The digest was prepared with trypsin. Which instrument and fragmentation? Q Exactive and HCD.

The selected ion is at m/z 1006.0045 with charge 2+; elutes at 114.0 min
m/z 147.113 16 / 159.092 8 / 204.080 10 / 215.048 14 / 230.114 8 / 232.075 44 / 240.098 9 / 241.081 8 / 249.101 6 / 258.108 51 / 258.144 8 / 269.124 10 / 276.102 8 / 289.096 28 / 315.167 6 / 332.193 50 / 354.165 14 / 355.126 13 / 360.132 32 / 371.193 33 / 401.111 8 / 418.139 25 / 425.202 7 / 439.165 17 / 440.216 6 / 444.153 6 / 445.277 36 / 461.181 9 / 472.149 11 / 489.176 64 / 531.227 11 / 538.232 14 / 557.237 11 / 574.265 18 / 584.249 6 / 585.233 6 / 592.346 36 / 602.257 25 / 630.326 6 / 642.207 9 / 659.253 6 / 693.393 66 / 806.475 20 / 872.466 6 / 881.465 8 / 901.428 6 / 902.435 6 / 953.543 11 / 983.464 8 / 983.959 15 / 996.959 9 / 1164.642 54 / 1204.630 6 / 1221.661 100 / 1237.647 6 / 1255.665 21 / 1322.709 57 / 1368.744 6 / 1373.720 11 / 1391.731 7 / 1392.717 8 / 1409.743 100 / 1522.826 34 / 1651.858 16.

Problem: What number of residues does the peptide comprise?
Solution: The peptide is 18 residues long.

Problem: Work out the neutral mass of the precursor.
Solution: Computed: 2009.994 Da. Method: (m/z − 1.00728) × 2.

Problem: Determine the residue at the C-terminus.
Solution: K, lysine.

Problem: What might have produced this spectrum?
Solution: AC[+57.0215]QELSTGPNFITFLGQK - high, 99%

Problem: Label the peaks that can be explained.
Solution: y1 (147.113) | a2 (204.080) | internal QE-CO (230.114) | b2 (232.075) | internal QE-H2O (240.098) | internal QE (258.108) | y2-NH3 (258.144) | internal GPN (269.124) | internal C[+57.0215]Q (289.096) | y3-NH3 (315.167) | y3 (332.193) | b3 (360.132) | internal QEL (371.193) | internal C[+57.0215]QE (418.139) | y4 (445.277) | a4 (461.181) | b4-NH3 (472.149) | b4 (489.176) | internal C[+57.0215]QEL (531.227) | a5 (574.265) | b5-H2O (584.249) | b5-NH3 (585.233) | y5 (592.346) | b5 (602.257) | y6 (693.393) | y7 (806.475) | y16-H2O^2 (881.465) | y8 (953.543) | y10 (1164.642) | y11-NH3 (1204.630) | y11 (1221.661) | y12 (1322.709) | y13-H2O (1391.731) | y13-NH3 (1392.717) | y13 (1409.743) | y14 (1522.826) | y15 (1651.858)